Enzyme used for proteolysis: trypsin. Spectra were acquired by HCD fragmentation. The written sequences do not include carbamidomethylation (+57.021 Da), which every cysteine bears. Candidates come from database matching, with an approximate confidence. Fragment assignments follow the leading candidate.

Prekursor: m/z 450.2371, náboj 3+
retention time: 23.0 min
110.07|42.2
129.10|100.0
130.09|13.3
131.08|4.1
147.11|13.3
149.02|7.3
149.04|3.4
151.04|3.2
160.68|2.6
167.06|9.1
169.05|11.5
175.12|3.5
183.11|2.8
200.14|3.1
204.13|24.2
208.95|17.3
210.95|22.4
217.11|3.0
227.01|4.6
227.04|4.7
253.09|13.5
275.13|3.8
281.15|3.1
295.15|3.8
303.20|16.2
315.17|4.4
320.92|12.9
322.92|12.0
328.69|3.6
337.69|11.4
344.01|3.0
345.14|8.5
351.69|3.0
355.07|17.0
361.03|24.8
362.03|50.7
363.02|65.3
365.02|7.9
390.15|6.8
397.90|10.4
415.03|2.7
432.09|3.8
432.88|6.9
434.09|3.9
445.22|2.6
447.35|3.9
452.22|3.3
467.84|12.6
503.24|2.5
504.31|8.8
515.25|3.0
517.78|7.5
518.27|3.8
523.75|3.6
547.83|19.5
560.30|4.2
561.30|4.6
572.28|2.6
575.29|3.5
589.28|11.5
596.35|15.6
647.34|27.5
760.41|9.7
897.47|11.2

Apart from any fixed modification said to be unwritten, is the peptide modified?
None to report.

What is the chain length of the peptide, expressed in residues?
The peptide is 13 residues long.

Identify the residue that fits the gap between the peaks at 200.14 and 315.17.
Delta = 115.03; match: aspartate (D) (residue mass 115.03).

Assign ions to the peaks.
147.11 -> y1 +K | 204.13 -> y2 +G | 303.20 -> y3 +V | 560.30 -> y6 +GAE | 647.34 -> y7 +S | 760.41 -> y8 +I | 897.47 -> y9 +H | 517.78 -> y10++ +H | 575.29 -> y11++ +D | 200.14 -> b2 +AK | 315.17 -> b3 +D | 452.22 -> b4 +H | 589.28 -> b5 +H | 295.15 -> b5++ | 351.69 -> b6++ +I | 523.75 -> b10++ | 129.10 -> y1-H2O | 130.09 -> y1-NH3 | 183.11 -> b2-NH3 | 515.25 -> b10-NH3++ | 345.14 -> internal SGAE | 390.15 -> internal DHH | 110.07 -> immonium H

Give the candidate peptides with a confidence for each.
AKDHHISGAEVGK [0.99]

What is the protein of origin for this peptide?
Testis-specific serine/threonine-protein kinase 2 (TSSK2, Q96PF2), residues 343 to 355.

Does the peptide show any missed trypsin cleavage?
Uncut after K2; total 1.

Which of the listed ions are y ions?
y1, y2, y3, y6, y7, y8, y9, y10 and y11.